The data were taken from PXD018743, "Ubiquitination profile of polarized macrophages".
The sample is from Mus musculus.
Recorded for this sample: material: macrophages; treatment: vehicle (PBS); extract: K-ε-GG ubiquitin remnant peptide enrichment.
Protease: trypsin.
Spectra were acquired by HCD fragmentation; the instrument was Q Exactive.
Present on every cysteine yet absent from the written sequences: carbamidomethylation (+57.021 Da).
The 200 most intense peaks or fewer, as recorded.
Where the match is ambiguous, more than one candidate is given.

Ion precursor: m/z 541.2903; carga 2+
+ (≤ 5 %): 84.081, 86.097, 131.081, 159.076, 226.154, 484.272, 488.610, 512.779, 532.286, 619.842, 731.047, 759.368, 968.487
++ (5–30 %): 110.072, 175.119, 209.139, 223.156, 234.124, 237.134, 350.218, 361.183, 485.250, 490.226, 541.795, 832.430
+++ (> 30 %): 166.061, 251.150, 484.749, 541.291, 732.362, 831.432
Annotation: 175.119 is y1, 361.183 is y3, 490.226 is y4, 732.362 is y5, 831.432 is y6, 968.487 is y7, 484.749 is y7++, 251.150 is b2, 350.218 is b3, 223.156 is a2, 532.286 is precursor-H2O++, 541.291 is precursor++, 209.139 is internal HV-CO, 237.134 is internal HV, 86.097 is immonium L/I, 110.072 is immonium H, 485.250 is y7++ 13C, 541.795 is precursor++ 13C, 832.430 is y6 13C
Top hit: IHVK[GG]EGER
Confidence: 0.99
Modifications: a diglycine remnant of ubiquitin on K4 | Molecular formula: C45H76N16O15 | Calculated monoisotopic mass: 1080.5676 Da | Precursor mass error: -1.4 ppm | Backbone bonds with an ion: 6 of 7 | Neutral mass: 1080.566 Da